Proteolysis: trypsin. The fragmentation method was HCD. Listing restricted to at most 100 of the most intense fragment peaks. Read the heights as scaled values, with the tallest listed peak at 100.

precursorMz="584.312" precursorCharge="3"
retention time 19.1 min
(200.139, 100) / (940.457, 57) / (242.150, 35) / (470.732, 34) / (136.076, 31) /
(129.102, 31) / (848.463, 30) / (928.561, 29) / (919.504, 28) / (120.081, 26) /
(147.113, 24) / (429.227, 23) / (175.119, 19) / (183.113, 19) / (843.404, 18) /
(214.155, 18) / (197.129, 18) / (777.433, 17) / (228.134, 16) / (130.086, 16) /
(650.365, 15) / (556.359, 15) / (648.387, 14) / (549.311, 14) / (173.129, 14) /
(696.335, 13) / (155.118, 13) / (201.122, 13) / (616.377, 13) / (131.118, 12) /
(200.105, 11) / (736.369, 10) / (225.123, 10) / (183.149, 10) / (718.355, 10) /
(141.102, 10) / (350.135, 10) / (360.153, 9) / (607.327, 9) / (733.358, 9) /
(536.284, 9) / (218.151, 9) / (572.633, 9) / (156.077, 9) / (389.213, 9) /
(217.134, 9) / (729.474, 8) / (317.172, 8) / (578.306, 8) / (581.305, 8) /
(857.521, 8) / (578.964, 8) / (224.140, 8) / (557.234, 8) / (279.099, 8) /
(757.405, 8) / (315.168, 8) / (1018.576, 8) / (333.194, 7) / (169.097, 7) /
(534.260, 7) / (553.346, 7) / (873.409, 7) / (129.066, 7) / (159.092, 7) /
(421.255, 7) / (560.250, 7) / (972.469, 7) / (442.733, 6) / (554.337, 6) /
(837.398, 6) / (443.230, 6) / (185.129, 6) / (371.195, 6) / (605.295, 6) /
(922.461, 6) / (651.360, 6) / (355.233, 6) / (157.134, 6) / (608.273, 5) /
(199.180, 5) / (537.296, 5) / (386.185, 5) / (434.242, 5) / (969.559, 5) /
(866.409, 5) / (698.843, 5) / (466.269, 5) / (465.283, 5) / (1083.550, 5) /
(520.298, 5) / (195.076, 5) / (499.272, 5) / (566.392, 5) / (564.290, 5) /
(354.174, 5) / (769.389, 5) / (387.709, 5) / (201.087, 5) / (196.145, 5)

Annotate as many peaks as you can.
y1 +R (175.119) | y3 +FV (421.255) | y4 +Q (549.311) | y5 +V (648.387) | y6 +E (777.433) | y6²⁺ (389.213) | y7 +A (848.463) | y8 +A (919.504) | y9 +V (1018.576) | b2 +YD (279.099) | b3 +A (350.135) | b5 +LA (534.260) | b6 +A (605.295) | b7 +Q (733.358) | prec-H2O³⁺ (578.306) | internal VAA (242.150) | internal DALA (371.195) | imm. F (120.081) | imm. Y (136.076)

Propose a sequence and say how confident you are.
YDALAAQVAAEVQFVR
Certainty: secure, 99%
Not ruled out: none

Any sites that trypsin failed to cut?
Zero.